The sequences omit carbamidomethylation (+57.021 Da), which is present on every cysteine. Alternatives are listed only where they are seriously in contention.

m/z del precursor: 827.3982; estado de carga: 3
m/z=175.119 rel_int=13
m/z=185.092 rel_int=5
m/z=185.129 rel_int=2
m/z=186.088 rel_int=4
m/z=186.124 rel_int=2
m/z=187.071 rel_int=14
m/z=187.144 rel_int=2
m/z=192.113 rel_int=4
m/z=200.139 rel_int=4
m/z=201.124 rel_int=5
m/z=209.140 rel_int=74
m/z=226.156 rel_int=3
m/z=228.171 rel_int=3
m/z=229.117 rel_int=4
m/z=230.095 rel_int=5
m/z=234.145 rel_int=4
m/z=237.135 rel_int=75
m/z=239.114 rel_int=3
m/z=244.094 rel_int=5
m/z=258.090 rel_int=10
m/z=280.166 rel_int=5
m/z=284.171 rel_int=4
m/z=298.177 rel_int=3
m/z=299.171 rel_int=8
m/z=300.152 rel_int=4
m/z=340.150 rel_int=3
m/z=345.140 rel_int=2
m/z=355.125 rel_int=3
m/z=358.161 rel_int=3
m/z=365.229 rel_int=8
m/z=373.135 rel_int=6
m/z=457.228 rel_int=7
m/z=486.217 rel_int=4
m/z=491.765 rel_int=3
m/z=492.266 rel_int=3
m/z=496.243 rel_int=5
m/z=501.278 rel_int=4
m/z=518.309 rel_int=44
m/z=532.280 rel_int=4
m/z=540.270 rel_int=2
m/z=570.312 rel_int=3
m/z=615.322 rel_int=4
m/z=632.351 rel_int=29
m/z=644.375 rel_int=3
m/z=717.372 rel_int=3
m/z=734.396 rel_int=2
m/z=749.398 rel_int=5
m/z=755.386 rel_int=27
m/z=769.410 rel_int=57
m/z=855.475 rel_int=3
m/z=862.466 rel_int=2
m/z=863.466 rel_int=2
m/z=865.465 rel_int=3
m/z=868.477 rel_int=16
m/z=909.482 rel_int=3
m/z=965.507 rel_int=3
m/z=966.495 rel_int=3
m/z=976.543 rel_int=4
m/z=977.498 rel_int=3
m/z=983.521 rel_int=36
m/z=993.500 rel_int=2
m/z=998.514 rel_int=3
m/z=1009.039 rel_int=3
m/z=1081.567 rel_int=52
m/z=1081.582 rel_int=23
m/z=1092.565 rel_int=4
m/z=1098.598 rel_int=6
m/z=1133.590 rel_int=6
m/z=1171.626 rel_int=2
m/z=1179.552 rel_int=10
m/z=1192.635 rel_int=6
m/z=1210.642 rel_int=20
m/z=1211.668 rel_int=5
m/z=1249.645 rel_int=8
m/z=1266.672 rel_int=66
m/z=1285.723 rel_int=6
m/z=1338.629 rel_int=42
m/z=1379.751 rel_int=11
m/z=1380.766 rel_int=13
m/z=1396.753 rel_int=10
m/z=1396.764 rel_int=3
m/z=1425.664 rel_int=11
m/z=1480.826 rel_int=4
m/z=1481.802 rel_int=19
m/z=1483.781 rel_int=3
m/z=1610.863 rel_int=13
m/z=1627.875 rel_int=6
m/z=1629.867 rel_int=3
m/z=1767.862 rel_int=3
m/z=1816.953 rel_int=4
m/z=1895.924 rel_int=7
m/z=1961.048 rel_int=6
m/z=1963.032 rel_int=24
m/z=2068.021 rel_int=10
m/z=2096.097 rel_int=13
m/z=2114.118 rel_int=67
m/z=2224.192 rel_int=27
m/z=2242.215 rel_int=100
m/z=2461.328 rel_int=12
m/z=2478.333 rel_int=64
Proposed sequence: GEGEIVELDISPCPTQPCTLHK
Assignment confidence: very likely
Formula: C105H170N28O37S2
Intensity explained: 10%
Backbone bonds with an ion: 8 of 21
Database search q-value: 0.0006
Neutral mass: 2479.173 Da
Ions assigned: 1338.63: y(11), 755.39: y(6), 187.07: b(2), 1425.66: y(12), 373.14: b(4), 244.09: b(3), 486.22: b(5), 284.17: y(2), 355.13: b(4)-H2O, 966.50: y(8)-H2O, 345.14: a(4)

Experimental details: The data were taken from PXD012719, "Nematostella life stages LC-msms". This sample is of Nematostella vectensis origin. The sample was digested using trypsin. Spectrometer: Q Exactive. Fragment m/z values are singly charged equivalents where a charge could be assigned, and as recorded otherwise.